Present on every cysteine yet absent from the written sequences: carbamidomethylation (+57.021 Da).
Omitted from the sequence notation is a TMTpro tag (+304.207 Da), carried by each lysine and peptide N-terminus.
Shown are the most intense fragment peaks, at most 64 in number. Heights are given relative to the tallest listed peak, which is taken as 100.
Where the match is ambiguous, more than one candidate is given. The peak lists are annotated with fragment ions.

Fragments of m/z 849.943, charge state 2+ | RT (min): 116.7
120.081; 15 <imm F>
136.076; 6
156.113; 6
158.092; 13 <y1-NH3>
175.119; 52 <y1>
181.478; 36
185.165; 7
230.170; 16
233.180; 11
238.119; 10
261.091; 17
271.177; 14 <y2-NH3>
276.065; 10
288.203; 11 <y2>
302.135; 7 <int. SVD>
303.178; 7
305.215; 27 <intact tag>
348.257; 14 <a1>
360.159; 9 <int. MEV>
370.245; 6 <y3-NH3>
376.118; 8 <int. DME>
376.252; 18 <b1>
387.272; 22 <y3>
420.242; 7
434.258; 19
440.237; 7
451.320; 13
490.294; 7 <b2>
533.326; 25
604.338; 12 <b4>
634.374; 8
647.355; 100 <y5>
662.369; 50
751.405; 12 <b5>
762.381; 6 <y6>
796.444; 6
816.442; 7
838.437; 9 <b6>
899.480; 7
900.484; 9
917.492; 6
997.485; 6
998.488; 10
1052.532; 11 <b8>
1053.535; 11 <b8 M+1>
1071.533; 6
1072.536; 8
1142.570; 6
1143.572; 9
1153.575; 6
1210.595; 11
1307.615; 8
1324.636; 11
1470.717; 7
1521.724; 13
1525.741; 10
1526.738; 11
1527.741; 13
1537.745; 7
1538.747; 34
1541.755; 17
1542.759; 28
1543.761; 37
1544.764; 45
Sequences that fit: {"ANGGFSVDMEVLR": "99%"}
Theoretical neutral mass: 1697.8731 Da | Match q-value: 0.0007 | Precursor neutral mass: 1697.871 Da | Termini: one end was not made by the enzyme | Stretches of unproven order: M9-E10

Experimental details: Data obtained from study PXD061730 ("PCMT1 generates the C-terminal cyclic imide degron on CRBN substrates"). Organisms in this study: Homo sapiens and Mus musculus. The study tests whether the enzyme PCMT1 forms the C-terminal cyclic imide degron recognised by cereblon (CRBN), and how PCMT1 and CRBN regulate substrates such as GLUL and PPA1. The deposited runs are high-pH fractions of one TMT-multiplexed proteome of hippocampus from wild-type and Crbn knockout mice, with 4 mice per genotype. Urea lysis, reduction and alkylation, methanol-chloroform precipitation, Lys-C/trypsin digestion, TMTpro 16-plex labelling, high-pH reverse-phase fractionation into 20 pooled fractions, LC-MS/MS on an Orbitrap Eclipse. Conditions of this sample: run type: fraction series; material: hippocampus; tmt channels: wild type and Crbn knockout mice (4 each); fraction: 7. The proteins underwent trypsin digestion. For these measurements the instrument was Orbitrap Eclipse and fragmentation was done by HCD.